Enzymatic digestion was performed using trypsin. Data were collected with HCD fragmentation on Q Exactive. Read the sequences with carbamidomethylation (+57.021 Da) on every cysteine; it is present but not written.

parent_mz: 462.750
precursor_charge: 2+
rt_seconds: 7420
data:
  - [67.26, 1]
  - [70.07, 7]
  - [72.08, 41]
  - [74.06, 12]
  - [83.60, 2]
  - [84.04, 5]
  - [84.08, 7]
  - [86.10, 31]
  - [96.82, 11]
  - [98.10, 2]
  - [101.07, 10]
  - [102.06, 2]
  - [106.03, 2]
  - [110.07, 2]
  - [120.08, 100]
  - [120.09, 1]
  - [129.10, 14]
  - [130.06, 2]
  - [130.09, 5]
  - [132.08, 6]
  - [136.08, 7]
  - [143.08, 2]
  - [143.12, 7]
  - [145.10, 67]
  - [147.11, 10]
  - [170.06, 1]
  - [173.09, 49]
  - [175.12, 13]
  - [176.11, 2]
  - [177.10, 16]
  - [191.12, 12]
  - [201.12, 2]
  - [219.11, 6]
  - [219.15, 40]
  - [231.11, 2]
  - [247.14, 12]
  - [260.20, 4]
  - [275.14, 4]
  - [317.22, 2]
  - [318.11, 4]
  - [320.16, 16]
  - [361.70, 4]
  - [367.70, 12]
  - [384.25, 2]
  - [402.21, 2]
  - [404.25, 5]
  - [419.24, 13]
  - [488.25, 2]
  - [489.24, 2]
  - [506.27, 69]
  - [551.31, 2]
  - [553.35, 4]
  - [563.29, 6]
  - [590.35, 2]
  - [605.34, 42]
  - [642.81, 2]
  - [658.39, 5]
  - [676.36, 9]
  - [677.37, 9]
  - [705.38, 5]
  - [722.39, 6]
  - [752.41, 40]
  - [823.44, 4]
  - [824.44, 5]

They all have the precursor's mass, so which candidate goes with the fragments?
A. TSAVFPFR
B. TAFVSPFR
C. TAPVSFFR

B, that is, TAFVSPFR. In terms of matched b and y ions, the counts are 3 for A, 8 for B and 4 for C.

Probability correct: 99%
Fragment ions: 120.08 (imm. F), 506.27 (y4), 145.10 (a2), 173.09 (b2), 605.34 (y5), 72.08 (imm. V), 219.15 (internal FV-CO), 752.41 (y6), 320.16 (b3), 175.12 (y1), 419.24 (y3), 247.14 (internal FV), 74.06 (a1), 367.70 (y6-H2O++), 191.12 (internal AF-CO), 70.07 (imm. P), 219.11 (internal AF), 823.44 (y7), 489.24 (y4-NH3), 488.25 (b5-H2O), 402.21 (y3-NH3)